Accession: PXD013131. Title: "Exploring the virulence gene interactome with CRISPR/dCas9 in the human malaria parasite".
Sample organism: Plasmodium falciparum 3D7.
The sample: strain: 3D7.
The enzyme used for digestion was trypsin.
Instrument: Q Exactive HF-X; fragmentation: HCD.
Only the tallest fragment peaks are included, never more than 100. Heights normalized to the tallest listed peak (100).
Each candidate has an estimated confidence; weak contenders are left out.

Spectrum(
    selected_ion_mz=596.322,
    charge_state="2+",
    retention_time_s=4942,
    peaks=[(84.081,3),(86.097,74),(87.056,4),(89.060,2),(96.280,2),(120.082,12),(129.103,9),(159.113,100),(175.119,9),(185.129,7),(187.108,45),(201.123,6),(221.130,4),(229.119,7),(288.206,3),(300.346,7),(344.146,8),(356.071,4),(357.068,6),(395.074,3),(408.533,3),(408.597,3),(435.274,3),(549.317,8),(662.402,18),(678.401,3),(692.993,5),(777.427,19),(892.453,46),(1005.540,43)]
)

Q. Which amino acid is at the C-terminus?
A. Arginine [R].

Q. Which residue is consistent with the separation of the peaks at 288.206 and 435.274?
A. Gap of 147.068 observed, consistent with residue mass 147.068 for phenylalanine (F).

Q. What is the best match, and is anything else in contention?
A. SVIDDLNFLR (0.99)

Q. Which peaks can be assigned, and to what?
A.
y1: 175.119
y2: 288.206
y3: 435.274
y4: 549.317
y5: 662.402
y6: 777.427
y7: 892.453
y8: 1005.540
b2: 187.108
a2: 159.113
int ID-CO: 201.123
int ID: 229.119
int IDD: 344.146
imm. L/I: 86.097
imm. N: 87.056
imm. F: 120.082

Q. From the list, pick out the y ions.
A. y1, y2, y3, y4, y5, y6, y7 and y8.

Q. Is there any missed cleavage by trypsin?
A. Missed sites: 0.

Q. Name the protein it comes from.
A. Phosphoglycerate mutase, putative (PF3D7_0310300, C0H469), residues 1136 to 1145.